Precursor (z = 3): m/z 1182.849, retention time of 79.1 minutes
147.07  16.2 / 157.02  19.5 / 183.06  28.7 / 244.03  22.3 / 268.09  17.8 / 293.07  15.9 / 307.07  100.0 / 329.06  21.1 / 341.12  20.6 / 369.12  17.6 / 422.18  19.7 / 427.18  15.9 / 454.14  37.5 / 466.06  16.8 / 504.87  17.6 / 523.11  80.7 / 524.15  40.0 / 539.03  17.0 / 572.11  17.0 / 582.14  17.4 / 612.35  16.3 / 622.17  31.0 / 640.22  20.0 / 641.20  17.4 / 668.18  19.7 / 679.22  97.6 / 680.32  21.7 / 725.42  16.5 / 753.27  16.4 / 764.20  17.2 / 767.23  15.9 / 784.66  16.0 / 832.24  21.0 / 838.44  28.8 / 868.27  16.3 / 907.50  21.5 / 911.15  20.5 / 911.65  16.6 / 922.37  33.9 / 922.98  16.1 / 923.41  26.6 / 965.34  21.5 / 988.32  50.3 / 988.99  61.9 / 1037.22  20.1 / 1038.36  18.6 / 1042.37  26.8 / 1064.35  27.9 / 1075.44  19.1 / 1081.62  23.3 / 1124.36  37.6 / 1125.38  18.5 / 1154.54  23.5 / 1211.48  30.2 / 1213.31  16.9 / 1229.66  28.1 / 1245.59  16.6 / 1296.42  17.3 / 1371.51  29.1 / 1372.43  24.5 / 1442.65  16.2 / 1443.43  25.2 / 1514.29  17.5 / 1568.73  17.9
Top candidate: GEGPIWLDNVYC(cam)TGGEATLAAC(cam)SSN(deam)GWGVTDC(cam)K
Estimated confidence: 0.95
Chemical formula: C150H224N40O54S3
Explained intensity: 45%
Residues the ladder does not order: G1-G3, N9-A20, S24-N25, G26-W27
Ions assigned: {"147.07": "y(1)+", "244.03": "b(3)+", "307.07": "y(2)+", "341.12": "b(4)+", "422.18": "y(3)+", "454.14": "b(5)+", "523.11": "y(4)+", "622.17": "y(5)+", "640.22": "b(6)+", "679.22": "y(6)+", "680.32": "y(6)+ 13C", "753.27": "b(7)+", "868.27": "b(8)+", "922.37": "y(8)+", "965.34": "b(9)-NH3+", "1064.35": "b(10)-NH3+", "1124.36": "y(10)+", "1125.38": "y(10)+ 13C", "1211.48": "y(11)+", "1371.51": "y(12)+", "1372.43": "y(12)+ 13C", "1442.65": "y(13)+"}

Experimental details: Protease for the digest: trypsin. For these spectra the fragmentation method was HCD. The fragment scans are low resolution (about ±0.5 m/z).